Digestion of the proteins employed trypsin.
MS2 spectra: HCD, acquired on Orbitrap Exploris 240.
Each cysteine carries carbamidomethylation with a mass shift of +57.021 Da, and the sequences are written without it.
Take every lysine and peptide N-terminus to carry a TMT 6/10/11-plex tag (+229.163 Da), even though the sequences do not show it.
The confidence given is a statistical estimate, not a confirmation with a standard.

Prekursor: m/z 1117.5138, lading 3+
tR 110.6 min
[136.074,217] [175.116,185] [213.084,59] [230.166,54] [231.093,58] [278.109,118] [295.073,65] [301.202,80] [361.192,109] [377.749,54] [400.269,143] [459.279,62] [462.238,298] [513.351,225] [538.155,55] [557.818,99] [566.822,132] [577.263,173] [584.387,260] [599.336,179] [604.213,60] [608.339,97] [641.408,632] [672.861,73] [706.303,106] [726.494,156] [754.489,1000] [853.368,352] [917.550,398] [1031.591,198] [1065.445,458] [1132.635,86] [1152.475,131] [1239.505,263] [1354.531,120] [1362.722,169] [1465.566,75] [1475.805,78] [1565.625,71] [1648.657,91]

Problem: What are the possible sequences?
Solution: AVLAGIYNTTELVM[Oxidation]M[Oxidation]QDSSPDFEDTWR
Estimated confidence: 99%

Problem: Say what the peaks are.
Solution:
  136.074 immonium Y
  175.116 y1
  213.084 int PD
  230.166 tag ion
  231.093 int TE
  278.109 int YN
  295.073 int M[Oxidation]M[Oxidation]
  301.202 b1
  361.192 y2
  400.269 b2
  462.238 y3
  513.351 b3
  538.155 int M[Oxidation]M[Oxidation]QD
  577.263 y4
  584.387 b4
  604.213 int PDFED
  641.408 b5
  706.303 y5
  726.494 a6
  754.489 b6
  853.368 y6
  917.550 b7
  1031.591 b8
  1065.445 y8
  1132.635 b9
  1152.475 y9
  1239.505 y10
  1354.531 y11
  1362.722 b11
  1465.566 y12-NH3
  1475.805 b12
  1565.625 y13-CH4SO